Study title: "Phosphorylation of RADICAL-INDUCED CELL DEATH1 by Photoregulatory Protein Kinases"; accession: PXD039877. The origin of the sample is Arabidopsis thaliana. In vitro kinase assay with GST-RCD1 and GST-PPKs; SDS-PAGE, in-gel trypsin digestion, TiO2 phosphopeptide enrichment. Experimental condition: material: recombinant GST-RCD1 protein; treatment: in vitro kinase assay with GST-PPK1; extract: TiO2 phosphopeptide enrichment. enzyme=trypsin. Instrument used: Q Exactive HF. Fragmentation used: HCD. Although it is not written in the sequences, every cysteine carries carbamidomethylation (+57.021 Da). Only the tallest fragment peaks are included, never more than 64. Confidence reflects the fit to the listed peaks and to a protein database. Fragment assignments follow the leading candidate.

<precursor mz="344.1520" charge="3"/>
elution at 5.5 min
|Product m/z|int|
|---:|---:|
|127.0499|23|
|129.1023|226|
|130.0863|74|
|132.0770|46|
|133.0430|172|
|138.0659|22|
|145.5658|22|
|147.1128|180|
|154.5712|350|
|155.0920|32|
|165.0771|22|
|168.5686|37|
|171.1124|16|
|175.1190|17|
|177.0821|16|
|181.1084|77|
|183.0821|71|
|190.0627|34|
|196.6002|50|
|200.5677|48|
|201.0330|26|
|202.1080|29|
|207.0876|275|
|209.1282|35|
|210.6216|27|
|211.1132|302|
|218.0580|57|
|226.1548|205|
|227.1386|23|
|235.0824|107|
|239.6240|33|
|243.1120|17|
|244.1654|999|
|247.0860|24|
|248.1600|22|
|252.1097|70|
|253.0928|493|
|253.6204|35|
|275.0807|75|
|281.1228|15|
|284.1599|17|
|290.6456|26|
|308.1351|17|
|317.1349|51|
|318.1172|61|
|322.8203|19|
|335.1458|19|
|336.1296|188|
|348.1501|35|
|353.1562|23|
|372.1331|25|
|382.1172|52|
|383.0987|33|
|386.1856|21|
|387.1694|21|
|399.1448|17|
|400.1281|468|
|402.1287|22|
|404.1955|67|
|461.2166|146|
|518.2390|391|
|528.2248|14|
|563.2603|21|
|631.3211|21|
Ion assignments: 147.1128 -> y1 +K, 244.1654 -> y2 +P, 404.1955 -> y3 +C, 461.2166 -> y4 +G, 518.2390 -> y5 +G, 631.3211 -> y6 +L, 211.1132 -> y6(3+), 253.0928 -> b2 +HN(+0.98), 127.0499 -> b2(2+), 400.1281 -> b3 +M(+15.99), 200.5677 -> b3(2+), 129.1023 -> y1-18, 130.0863 -> y1-17, 226.1548 -> y2-18, 227.1386 -> y2-17, 386.1856 -> y3-18, 387.1694 -> y3-17, 235.0824 -> b2-18, 336.1296 -> b3-64, 382.1172 -> b3-18, 383.0987 -> b3-17, 563.2603 -> b6-64, 372.1331 -> a3, 322.8203 -> precursor-64(3+), 171.1124 -> internal LG, 190.0627 -> internal GC-28, 218.0580 -> internal GC, 275.0807 -> internal GGC, 133.0430 -> C(cam) immonium
Top candidate: HN(+0.98)M(+15.99)LGGCPK
ID confidence: 98%
Chemical formula: C41H67N13O14S2
Calculated mass: 1029.4372 Da
Share of listed intensity explained: 73%
Bonds covered: 7 of 8
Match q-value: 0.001
Species: Schistosoma japonicum
Measured neutral mass: 1029.434 Da
Order taken from the database: H1-N2